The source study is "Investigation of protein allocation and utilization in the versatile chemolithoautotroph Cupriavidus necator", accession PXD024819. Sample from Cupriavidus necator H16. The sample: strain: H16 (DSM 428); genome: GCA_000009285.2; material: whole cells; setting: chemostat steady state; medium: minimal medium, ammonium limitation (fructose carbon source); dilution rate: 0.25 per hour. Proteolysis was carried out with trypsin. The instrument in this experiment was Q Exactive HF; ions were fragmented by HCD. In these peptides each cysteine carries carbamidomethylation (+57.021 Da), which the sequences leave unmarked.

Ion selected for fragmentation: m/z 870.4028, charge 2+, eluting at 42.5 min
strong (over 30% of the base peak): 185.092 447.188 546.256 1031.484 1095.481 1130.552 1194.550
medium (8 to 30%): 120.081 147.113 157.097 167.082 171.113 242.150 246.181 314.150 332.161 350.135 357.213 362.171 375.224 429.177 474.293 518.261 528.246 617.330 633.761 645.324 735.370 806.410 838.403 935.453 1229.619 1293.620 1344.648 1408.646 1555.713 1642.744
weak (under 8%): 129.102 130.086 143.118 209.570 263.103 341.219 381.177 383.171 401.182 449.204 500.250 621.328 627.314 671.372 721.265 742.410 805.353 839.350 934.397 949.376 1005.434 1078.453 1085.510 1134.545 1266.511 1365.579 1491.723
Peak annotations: 147.11: y1+; 246.18: y2+; 375.22: y3+; 474.29: y4+; 621.33: y5+; 735.37: y6+; 806.41: y7+; 935.45: y8+; 1095.48: y9+; 1194.55: y10+; 1293.62: y11+; 1408.65: y12+; 1555.71: y13+; 1642.74: y14+; 185.09: b2+; 332.16: b3+; 447.19: b4+; 546.26: b5+; 645.32: b6+; 805.35: b7+; 934.40: b8+; 1005.43: b9+; 1266.51: b11+; 1365.58: b12+; 129.10: y1-H2O+; 130.09: y1-NH3+; 357.21: y3-H2O+; 671.37: y6-CH4SO+; 742.41: y7-CH4SO+; 1031.48: y9-CH4SO+; 1078.45: y9-NH3+; 1130.55: y10-CH4SO+; 1229.62: y11-CH4SO+; 1344.65: y12-CH4SO+; 1491.72: y13-CH4SO+; 167.08: b2-H2O+; 314.15: b3-H2O+; 429.18: b4-H2O+; 528.25: b5-H2O+; 627.31: b6-H2O+; 157.10: a2+; 518.26: a5+; 617.33: a6+; 838.40: prec-CH4SO++; 263.10: int. FD; 350.14: int. SFD; 362.17: int. FDV; 449.20: int. SFDV; 120.08: imm. F
Proposed peptide: PSFDVVCEANM(ox)VEVK, 99%
Mods: oxidation on M11 | Elemental formula: C74H118N18O26S2 | Monoisotopic mass: 1738.7906 Da | Matched intensity: 90% | Bonds covered: 14 of 14 | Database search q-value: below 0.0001 | Protein's organism: Cupriavidus necator | Measured neutral mass: 1738.791 Da | Residues whose order the peaks leave open: none